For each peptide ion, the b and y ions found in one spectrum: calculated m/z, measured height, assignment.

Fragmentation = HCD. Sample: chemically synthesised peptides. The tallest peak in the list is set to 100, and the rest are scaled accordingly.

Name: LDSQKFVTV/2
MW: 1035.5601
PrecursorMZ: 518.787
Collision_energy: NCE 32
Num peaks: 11
118.086 47 y1
219.134 100 y2
229.118 12 b2
316.150 14 b3
444.209 12 b4
572.304 18 b5
593.366 18 y5
719.372 75 b6
721.424 12 y6
818.441 38 b7
919.488 8 b8

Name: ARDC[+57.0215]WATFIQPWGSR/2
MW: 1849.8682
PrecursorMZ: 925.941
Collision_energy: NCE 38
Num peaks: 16
175.119 69 y1
262.151 16 y2
319.172 27 y3
343.172 45 b3
602.305 100 y5
730.363 36 y6
861.367 33 b7
890.423 16 y14^2
990.516 33 y8
1008.436 45 b8
1091.563 65 y9
1121.520 23 b9
1162.600 51 y10
1249.578 59 b10
1348.680 40 y11
1623.737 21 y13

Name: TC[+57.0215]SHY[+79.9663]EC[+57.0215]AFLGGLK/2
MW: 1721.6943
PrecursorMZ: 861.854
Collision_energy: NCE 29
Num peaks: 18
147.113 38 y1
260.197 10 y2
317.218 28 y3
374.240 70 y4
486.177 10 b4
487.324 39 y5
634.392 13 y6
687.799 49 y11^2
729.206 14 b5
731.315 100 y12^2
811.331 21 y13^2
865.460 15 y8
994.503 35 y9
1089.317 30 b8
1236.385 42 b9
1349.469 13 b10
1461.623 15 y12
1463.512 12 b12

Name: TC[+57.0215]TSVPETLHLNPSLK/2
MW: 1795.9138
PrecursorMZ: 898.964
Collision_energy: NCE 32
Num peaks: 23
147.113 5 y1
260.197 3 y2
262.086 47 b2
347.229 2 y3
363.133 13 b3
444.282 13 y4
450.165 10 b4
549.234 3 b5
558.325 14 y5
624.851 16 y11^2
671.409 10 y6
674.385 2 y12^2
768.425 2 y14^2
808.468 13 y7
921.552 4 y8
1022.599 5 y9
1126.520 2 b10
1151.642 2 y10
1248.695 100 y11
1347.763 4 y12
1353.647 2 b12
1434.795 6 y13
1535.843 5 y14

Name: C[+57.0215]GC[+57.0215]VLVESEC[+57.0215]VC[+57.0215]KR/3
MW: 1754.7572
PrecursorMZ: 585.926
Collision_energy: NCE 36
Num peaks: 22
175.119 71 y1
218.059 57 b2
303.214 14 y2
361.675 15 y5^2
378.090 68 b3
426.197 6 y6^2
463.245 45 y3
469.713 20 y7^2
477.158 23 b4
534.234 25 y8^2
562.313 24 y4
583.768 29 y9^2
590.242 24 b5
640.310 17 y10^2
689.311 6 b6
689.844 6 y11^2
722.344 66 y5
851.386 29 y6
938.418 98 y7
1067.461 100 y8
1166.529 39 y9
1279.613 17 y10

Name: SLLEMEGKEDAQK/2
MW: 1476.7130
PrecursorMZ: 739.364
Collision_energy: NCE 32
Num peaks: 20
147.113 77 y1
201.123 100 b2
275.171 12 y2
314.207 27 b3
346.208 15 y3
443.250 23 b4
461.235 15 y4
518.242 8 y9^2
582.764 15 y10^2
590.278 27 y5
602.282 8 b11^2
639.306 31 y11^2
703.333 8 b6
718.373 12 y6
775.394 42 y7
904.437 27 y8
1035.478 54 y9
1164.520 38 y10
1203.556 8 b11
1277.604 15 y11

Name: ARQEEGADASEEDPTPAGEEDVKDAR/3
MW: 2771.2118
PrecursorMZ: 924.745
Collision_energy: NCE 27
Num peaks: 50
175.119 3 y1
228.146 3 b2
246.156 42 y2
361.183 5 y3
416.712 2 y7^2
429.191 2 b8^2
464.710 4 b9^2
485.247 3 b4
489.278 5 y4
508.226 3 b10^2
509.744 7 y9^2
545.262 2 y10^2
572.747 3 b11^2
588.346 7 y5
593.789 99 y11^2
614.289 8 b5
637.268 5 b12^2
644.312 4 y12^2
671.311 4 b6
692.839 100 y13^2
694.782 11 b13^2
703.373 5 y6
742.348 8 b7
743.308 6 b14^2
750.352 13 y14^2
793.832 11 b15^2
814.874 4 y15^2
832.416 8 y7
857.375 20 b8
877.877 3 b17^2
879.395 4 y16^2
922.911 3 y17^2
928.412 13 b9
958.429 9 y18^2
961.458 3 y8
1015.444 8 b10
1018.480 15 y9
1079.972 3 y21^2
1089.517 6 y10
1092.944 4 b21^2
1144.487 10 b11
1186.570 62 y11
1264.039 22 b24^2
1273.529 15 b12
1287.618 5 y12
1299.557 3 b25^2
1384.670 18 y13
1388.556 75 b13
1499.697 3 y14
1586.656 20 b15

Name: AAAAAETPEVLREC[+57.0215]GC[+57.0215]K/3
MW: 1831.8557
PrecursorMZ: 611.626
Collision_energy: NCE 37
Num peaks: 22
143.081 100 b2
147.113 25 y1
214.119 67 b3
285.156 18 b4
307.143 9 y2
356.193 3 b5
364.165 14 y3
511.250 9 y8^2
524.196 9 y4
575.771 5 y9^2
624.297 94 y10^2
674.821 32 y11^2
739.342 14 y12^2
774.861 22 y13^2
809.339 10 y6
845.898 3 y15^2
922.423 17 y7
1021.492 18 y8
1150.534 12 y9
1247.587 58 y10
1348.635 9 y11
1477.677 3 y12

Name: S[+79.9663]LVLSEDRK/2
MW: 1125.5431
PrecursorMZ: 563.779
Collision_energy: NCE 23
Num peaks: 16
147.113 3 y1
281.090 13 b2
303.214 23 y2
374.203 9 y6^2
380.158 68 b3
418.241 9 y3
423.738 40 y7^2
480.280 19 y8^2
493.242 6 b4
547.283 13 y4
580.274 1 b5
634.315 62 y5
747.400 100 y6
824.344 3 b7
846.468 15 y7
980.445 2 b8

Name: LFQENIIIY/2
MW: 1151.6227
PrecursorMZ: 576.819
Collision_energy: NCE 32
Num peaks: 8
182.081 100 y1
261.160 7 b2
295.165 61 y2
389.218 8 b3
518.261 9 b4
632.304 58 b5
745.388 90 b6
858.472 18 b7

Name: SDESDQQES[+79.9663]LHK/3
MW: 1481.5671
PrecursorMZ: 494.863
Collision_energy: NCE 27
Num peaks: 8
147.113 18 y1
203.066 100 b2
284.172 15 y2
332.109 17 b3
564.254 18 y4
576.240 23 y9^2
640.761 42 y10^2
698.275 11 y11^2

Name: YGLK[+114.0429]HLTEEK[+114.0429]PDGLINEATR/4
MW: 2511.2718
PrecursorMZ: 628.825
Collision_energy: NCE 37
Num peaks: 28
175.119 15 y1
221.092 6 b2
276.167 8 y2
334.176 2 b3
347.204 27 y3
352.190 2 y6^2
413.732 4 b6^2
464.256 2 b7^2
476.246 23 y4
528.777 2 b8^2
543.283 4 y10^2
576.314 6 b4
590.289 100 y5
593.299 5 b9^2
664.352 2 y11^2
703.373 48 y6
713.373 13 b5
714.367 10 b10^2
816.457 5 y7
826.457 7 b6
873.479 18 y8
905.460 4 b14^2
927.505 5 b7
988.506 7 y9
1056.547 3 b8
1085.559 25 y10
1185.590 8 b9
1427.728 4 b10

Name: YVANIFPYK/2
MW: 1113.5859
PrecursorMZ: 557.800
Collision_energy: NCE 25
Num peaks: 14
147.113 3 y1
263.139 38 b2
310.176 1 y2
334.176 4 b3
407.229 22 y3
448.219 3 b4
476.269 1 y8^2
554.297 16 y4
561.303 3 b5
667.381 5 y5
708.372 1 b6
781.424 13 y6
852.461 100 y7
951.530 7 y8